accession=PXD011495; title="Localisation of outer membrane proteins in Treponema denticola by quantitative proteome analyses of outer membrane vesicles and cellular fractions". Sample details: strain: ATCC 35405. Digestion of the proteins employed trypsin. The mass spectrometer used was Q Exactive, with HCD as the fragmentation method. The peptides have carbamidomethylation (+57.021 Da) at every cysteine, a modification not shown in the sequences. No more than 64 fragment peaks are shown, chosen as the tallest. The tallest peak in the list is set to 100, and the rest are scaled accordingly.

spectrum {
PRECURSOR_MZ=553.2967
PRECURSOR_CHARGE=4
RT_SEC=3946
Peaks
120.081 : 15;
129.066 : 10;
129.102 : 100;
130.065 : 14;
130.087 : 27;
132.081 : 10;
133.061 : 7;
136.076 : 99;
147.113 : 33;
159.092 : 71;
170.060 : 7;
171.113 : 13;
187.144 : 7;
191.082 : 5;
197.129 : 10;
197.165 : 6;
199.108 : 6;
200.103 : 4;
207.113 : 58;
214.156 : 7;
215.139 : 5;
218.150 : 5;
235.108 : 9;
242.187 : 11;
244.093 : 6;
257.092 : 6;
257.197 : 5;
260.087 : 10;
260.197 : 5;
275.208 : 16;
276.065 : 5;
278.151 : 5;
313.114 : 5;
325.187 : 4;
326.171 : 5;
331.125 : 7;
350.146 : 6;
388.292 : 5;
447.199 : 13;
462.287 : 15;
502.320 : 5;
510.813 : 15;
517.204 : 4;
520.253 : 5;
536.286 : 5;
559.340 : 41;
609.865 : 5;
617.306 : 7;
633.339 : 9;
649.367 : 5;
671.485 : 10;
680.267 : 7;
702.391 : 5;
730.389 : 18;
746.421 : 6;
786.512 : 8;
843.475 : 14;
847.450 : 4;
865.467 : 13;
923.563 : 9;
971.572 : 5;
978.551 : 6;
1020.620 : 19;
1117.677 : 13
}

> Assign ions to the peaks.
- y1, 147.113
- y2, 275.208
- y3, 388.292
- y6, 671.485
- y7, 786.512
- y8, 923.563
- y8 2+, 462.287
- y9, 1020.620
- y9 2+, 510.813
- y10, 1117.677
- y10 2+, 559.340
- y11 2+, 609.865
- b2, 235.108
- b6, 680.267
- y1-H2O, 129.102
- y1-NH3, 130.087
- y2-H2O, 257.197
- a2, 207.113
- int GA, 129.066
- int LG, 171.113
- int IT-CO, 187.144
- int IT-H2O, 197.129
- int TP, 199.108
- int AQ, 200.103
- int IT, 215.139
- int IK, 242.187
- int DGA, 244.093
- int SDG, 260.087
- int SDGA, 331.125
- int PHD, 350.146
- int PPHD, 447.199
- int PHDLG, 520.253
- int PPHDLG, 617.306
- int PHDLGI, 633.339
- immonium Y, 136.076
- immonium W, 159.092

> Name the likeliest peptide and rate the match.
1. AYWSDGAQITPPHDLGIIKK	0.99